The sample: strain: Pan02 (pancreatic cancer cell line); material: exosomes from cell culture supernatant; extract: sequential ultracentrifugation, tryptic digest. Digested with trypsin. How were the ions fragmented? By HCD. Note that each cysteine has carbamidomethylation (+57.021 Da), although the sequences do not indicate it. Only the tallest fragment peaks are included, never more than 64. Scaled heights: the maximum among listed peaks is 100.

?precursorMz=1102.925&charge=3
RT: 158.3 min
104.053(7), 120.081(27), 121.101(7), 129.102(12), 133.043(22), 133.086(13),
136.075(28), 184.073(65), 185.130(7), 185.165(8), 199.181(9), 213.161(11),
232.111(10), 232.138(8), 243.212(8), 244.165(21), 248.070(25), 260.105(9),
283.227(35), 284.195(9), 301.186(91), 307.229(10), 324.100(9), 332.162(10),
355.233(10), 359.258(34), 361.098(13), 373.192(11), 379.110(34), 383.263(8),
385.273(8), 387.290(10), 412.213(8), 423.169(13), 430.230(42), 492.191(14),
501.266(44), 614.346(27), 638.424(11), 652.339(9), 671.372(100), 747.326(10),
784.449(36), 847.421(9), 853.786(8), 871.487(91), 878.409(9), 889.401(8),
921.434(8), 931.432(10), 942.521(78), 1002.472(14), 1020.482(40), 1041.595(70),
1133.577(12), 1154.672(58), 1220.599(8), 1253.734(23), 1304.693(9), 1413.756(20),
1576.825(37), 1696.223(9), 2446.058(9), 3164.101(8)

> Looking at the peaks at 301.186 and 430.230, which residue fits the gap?
Gap 129.044: glutamate (E), residue mass 129.043.

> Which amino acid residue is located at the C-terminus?
Lysine, i.e. K.

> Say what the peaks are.
y2 +PK	244.17
y3 +G	301.19
y4 +E	430.23
y5 +A	501.27
y6 +L	614.35
y7 +G	671.37
y8 +L	784.45
y9 +S	871.49
y10 +A	942.52
y11 +V	1041.60
y12 +I	1154.67
y13 +V	1253.73
y14 +C	1413.76
y15 +Y	1576.83
b2 +CS	248.07
b3 +M	379.11
b4 +L	492.19
b8	878.41
b10 +AA	1020.48
b11 +L	1133.58
y1-H2O	129.10
y4-H2O	412.21
b3-H2O	361.10
b7-H2O	747.33
b9-H2O	931.43
b10-H2O	1002.47
a1	133.04
VL-CO internal	185.17
VL internal	213.16
CV-CO internal	232.11
CV internal	260.11
VLA internal	284.20
YC internal	324.10
SML internal	332.16
VLAA internal	355.23
CVI internal	373.19
IGIV internal	383.26
YCV internal	423.17
imm(M)	104.05
imm(Y)	136.08

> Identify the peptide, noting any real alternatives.
  CSMLSSVLAALIGIVGSAYCVIVASLGLAEGPK: 99%